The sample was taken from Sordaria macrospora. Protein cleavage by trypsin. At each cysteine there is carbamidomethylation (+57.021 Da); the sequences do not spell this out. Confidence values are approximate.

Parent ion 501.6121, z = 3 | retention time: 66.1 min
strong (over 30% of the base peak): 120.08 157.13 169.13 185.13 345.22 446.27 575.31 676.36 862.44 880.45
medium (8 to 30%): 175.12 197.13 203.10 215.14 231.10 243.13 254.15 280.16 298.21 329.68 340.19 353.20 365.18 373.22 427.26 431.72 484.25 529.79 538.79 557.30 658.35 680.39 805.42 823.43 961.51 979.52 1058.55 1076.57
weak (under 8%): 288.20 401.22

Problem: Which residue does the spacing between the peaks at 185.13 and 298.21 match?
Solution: The difference is 113.08, which corresponds to leucine or isoleucine (L/I), residue mass 113.08.

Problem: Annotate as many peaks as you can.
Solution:
120.08 immonium F
157.13 a2
169.13 int PV-CO
175.12 y1
185.13 b2
197.13 int PV
203.10 int TE-CO
215.14 int IE-CO
231.10 int TE
243.13 int IE
254.15 int PVG
288.20 y2
298.21 b3
329.68 y6-H2O++
340.19 int IEP
345.22 y3
401.22 int PVGF
427.26 b4
431.72 y8-H2O++
446.27 y4
529.79 y10-H2O++
538.79 y10++
557.30 y5-H2O
575.31 y5
658.35 y6-H2O
676.36 y6
680.39 b7
805.42 y7-H2O
823.43 y7
862.44 y8-H2O
880.45 y8
961.51 y9-H2O
979.52 y9
1058.55 y10-H2O
1076.57 y10

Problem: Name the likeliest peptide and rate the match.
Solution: ALIEPVGFTETGLR
Probability: 99%

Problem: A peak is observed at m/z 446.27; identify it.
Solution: The signal at m/z 446.27 corresponds to y4, namely the last 4 residues (TGLR), charge 1+.

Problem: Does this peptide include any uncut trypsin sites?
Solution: It has none.

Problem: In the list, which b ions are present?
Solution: b2, b3, b4 and b7.

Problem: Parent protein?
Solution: Uncharacterized protein (SMACR_07351, A0A8S8ZNR5), residues 515 to 528.